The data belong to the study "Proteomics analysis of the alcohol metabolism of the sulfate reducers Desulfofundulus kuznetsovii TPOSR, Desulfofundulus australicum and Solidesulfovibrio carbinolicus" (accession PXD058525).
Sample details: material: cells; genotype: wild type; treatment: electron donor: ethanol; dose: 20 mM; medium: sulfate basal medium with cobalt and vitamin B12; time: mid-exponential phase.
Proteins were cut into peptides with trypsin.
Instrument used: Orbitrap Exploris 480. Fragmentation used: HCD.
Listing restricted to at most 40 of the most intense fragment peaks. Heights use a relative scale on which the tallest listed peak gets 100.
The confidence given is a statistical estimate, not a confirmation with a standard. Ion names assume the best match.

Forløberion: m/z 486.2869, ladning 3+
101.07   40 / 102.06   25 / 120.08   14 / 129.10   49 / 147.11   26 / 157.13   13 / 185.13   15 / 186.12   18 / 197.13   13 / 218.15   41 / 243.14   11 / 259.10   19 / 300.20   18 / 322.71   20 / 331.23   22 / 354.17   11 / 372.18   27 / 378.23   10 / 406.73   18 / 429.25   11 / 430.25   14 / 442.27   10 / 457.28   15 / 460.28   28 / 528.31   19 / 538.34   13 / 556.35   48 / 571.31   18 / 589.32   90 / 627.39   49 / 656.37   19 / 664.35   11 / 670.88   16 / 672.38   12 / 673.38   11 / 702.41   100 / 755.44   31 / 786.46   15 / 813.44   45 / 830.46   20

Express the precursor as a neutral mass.
1455.839 Da = 3 × (m/z − 1.00728).

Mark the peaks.
y1 (147.11), y2 (218.15), y3 (331.23), y4 (460.28), y5 (589.32), y6 (702.41), y7 (830.46), b6 (556.35), b7 (627.39), b8 (755.44), b8++ (378.23), y4-H2O (442.27), y5-H2O (571.31), y7-NH3 (813.44), y7-H2O++ (406.73), y13-NH3++ (670.88), b6-H2O (538.34), a2 (129.10), int(IA-CO) (157.13), int(IA) (185.13), int(GK) (186.12), int(IE) (243.14), int(EE) (259.10), int(IEE-H2O) (354.17), int(IEE) (372.18), Imm-Q (101.07), Imm-E (102.06)

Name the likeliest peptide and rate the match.
1. VGKVTAAQIEEIAK 99%